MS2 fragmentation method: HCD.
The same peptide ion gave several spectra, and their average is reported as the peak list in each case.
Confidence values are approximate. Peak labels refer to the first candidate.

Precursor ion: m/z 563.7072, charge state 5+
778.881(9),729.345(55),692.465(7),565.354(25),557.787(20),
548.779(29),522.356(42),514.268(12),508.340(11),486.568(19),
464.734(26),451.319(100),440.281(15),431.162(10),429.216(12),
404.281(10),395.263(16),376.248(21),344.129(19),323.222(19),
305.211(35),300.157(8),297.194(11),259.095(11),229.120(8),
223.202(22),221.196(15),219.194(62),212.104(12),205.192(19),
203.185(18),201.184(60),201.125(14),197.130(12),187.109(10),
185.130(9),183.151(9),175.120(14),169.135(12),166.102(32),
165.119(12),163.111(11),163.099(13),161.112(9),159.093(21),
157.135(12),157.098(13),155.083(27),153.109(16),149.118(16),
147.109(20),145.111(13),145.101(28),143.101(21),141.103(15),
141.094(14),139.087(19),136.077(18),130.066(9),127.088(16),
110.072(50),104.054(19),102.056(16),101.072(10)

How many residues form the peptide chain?
21 residues in total.

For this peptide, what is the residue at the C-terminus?
Lysine, i.e. K.

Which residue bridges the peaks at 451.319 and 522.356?
Peak-to-peak difference 71.037; matches alanine (A), residue mass 71.037.

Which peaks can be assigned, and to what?
104.054 imm(M)
110.072 imm(H)
136.077 imm(Y)
212.104 internal GPG
300.157 internal ALD
305.211 whole tag
344.129 internal PMD
395.263 y5(2+)
429.216 b4(2+)
431.162 internal SPMD
451.319 y1
464.734 b5(2+)
486.568 b10(3+)
514.268 b6(2+)
522.356 y2
548.779 b7-H2O(2+)
557.787 b7(2+)
692.465 y4
729.345 b10(2+)
778.881 b11(2+)

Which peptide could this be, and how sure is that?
{"(itraq8)-HYDHAVSPMDVALDIGPGLAK(itraq8)": "almost certain, 99%"}

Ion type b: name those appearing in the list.
b4, b5, b6, b7, b10 and b11.

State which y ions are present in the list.
y1, y2, y4 and y5.

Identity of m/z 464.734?
m/z 464.734 is b5(2+): the first 5 residues (HYDHA), charge 2+.